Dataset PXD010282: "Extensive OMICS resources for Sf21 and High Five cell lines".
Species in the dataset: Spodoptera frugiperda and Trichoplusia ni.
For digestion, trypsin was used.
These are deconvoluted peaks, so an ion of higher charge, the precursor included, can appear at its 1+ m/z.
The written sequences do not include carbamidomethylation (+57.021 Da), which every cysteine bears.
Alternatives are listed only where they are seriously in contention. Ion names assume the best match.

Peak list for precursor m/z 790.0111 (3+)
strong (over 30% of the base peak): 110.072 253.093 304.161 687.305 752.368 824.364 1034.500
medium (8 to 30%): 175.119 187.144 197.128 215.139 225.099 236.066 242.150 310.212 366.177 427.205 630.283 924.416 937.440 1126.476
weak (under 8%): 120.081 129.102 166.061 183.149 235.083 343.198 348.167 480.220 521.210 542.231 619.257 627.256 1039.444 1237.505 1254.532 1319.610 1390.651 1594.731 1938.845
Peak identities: y1 at 175.119; y2 at 304.161; y5 at 630.283; y6 at 687.305; y7 at 824.364; y8 at 937.440; y9 at 1034.500; y12 at 1319.610; y13 at 1390.651; y15 at 1594.731; b2 at 253.093; b3 at 366.177; b4 at 480.220; b5 at 627.256; y18-CH4SO at 1938.845; b2-H2O at 235.083; b3-H2O at 348.167; a2 at 225.099; H immonium at 110.072; F immonium at 120.081
Best hit: DHINM[Oxidation]M[Oxidation]GFAGNNPLHGPNDER - more likely than not; alternatively DHINM[Oxidation]MGFSGNNPLHGPNDER - less likely
More than one sequence is compatible with the scan.
Precursor neutral mass: 2367.011 Da